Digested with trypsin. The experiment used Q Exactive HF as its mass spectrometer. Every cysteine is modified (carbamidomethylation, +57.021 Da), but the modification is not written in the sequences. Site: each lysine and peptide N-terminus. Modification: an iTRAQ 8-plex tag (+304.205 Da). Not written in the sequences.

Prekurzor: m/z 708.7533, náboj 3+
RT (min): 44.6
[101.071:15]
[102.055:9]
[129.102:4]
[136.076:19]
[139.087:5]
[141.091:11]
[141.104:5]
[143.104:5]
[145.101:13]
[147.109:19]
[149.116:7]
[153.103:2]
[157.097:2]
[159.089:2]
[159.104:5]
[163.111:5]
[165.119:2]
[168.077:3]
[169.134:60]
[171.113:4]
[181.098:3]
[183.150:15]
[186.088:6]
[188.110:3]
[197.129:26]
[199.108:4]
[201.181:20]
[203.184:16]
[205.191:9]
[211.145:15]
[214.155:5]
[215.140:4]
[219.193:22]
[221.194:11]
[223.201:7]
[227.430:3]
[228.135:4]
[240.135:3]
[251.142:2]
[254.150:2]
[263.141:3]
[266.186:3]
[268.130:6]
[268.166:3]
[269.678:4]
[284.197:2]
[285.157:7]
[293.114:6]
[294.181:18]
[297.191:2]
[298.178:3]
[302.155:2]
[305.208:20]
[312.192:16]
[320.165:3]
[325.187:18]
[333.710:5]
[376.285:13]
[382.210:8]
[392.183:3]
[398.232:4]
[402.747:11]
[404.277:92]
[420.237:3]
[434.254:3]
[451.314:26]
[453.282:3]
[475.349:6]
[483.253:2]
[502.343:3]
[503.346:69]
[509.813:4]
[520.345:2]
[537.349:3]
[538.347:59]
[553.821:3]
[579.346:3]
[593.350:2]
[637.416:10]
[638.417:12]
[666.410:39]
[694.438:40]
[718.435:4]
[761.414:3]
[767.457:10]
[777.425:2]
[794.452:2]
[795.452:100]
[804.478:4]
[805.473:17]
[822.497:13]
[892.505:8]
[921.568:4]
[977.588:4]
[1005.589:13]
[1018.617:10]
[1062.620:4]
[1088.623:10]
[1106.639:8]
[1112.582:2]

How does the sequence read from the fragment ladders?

Precursor (3+) at m/z 708.7533: neutral mass 2123.238 Da.

y series, read from the C-terminus, beginning at water plus a proton (19.018):
y1 451.314: +432.296 = K(+304.21)
y2 538.347: +87.033 = S
y3 637.416: +99.069 = V
y4 694.438: +57.022 = G
y5 822.497: +128.059 = Q
y6 921.568: +99.071 = V
y7 1018.617: +97.049 = P
Whole peptide (MH+) minus the last y ion: 1105.63 = a gap of unknown composition

We read the b series from the N-terminus, starting from a proton (1.007):
b1 404.277: +403.270 = V with the terminal +304.21
b2 503.346: +99.069 = V
b3 666.410: +163.064 = Y
b4 795.452: +129.042 = E
b5 892.505: +97.053 = P
b6 1005.589: +113.084 = L/I
b7 1106.639: +101.050 = T

Assigned peptide VVYEPLTPVQGVSK, theoretical mass 2123.245 Da. Note that the steps do not separate L from I.

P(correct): 99%
Ions assigned: 101.071: immonium Q; 102.055: immonium E; 129.102: internal-GV-CO; 136.076: immonium Y; 157.097: internal-GV; 169.134: internal-PV-CO; 171.113: internal-TP-CO; 181.098: internal-TP-H2O; 183.150: internal-PL-CO; 186.088: internal-QG; 197.129: internal-PV; 199.108: internal-TP; 211.145: internal-PL; 215.140: internal-LT; 228.135: internal-VQ; 269.678: y2 2+; 285.157: internal-VQG; 293.114: internal-YE; 294.181: internal-PLT-H2O; 312.192: internal-PLT; 325.187: internal-PVQ; 376.285: a1; 382.210: internal-PVQG; 392.183: internal-VYE; 402.747: y5-H2O 2+; 404.277: b1; 451.314: y1; 475.349: a2; 503.346: b2; 509.813: y7 2+; 538.347: y2; 637.416: y3; 638.417: a3; 666.410: b3; 694.438: y4; 767.457: a4; 795.452: b4; 804.478: y5-H2O; 805.473: y5-NH3; 822.497: y5; 892.505: b5; 921.568: y6; 977.588: a6; 1005.589: b6; 1018.617: y7; 1062.620: p 2+; 1088.623: b7-H2O; 1106.639: b7